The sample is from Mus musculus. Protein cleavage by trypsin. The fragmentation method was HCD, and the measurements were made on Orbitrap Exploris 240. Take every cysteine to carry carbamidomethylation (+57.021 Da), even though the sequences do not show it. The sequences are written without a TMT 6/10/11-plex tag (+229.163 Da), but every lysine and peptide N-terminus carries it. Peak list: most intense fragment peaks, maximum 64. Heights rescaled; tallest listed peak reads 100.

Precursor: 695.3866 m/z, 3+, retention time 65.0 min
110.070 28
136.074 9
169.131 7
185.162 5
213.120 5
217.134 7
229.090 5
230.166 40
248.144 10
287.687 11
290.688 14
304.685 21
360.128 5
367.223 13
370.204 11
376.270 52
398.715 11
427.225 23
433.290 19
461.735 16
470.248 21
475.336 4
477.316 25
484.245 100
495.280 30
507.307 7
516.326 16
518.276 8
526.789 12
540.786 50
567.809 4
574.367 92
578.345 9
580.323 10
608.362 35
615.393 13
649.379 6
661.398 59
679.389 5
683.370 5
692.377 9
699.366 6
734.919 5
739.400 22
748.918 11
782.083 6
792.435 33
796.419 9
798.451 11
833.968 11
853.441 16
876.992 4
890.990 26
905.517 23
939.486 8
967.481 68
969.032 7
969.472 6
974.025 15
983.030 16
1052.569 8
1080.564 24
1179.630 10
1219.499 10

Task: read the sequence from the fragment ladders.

Precursor at m/z 695.3866 and 3+, hence neutral mass 2083.138 Da.

Here is the y series, read from the C-terminus and starting from water plus a proton (19.018):
y1 376.270: +357.252 = K(+229.16)
y2 477.316: +101.046 = T
y3 574.367: +97.051 = P
y4 661.398: +87.031 = S
y5 792.435: +131.037 = M
y6 905.517: +113.082 = L/I
What remains between the final y ion and the whole peptide (MH+)? 1178.63 = a gap that this step does not resolve

b series | from N-terminus | start H+ (1.007):
b1 367.223: +366.216 = H with the terminal +229.16
b2 495.280: +128.057 = Q
b3 608.362: +113.082 = L/I
b4 739.400: +131.038 = M
b5 796.419: +57.019 = G
b6 853.441: +57.022 = G
b7 967.481: +114.040 = N
b8 1080.564: +113.083 = L/I
b9 1179.630: +99.066 = V

Spectrum assigned to HQLMGGNLVIMSPTK (calc. 2083.169 Da). Note that the steps do not separate L from I.

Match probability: 99%
Peak assignments: b7++ 484.245, y3+ 574.367, b7+ 967.481, y4+ 661.398, y1+ 376.270, b8++ 540.786, intact tag 230.166, b3+ 608.362, y5+ 792.435, b2+ 495.280, imm H 110.070, y2+ 477.316, b8+ 1080.564, y6+ 905.517, b6++ 427.225, b4+ 739.400, b3++ 304.685, b6+ 853.441, b1+ 367.223, b4++ 370.204, y3++ 287.687, b5++ 398.715, b9+ 1179.630, b2++ 248.144, b5+ 796.419, a7+ 939.486, a8+ 1052.569, MGGN internal 360.128, GGN internal 229.090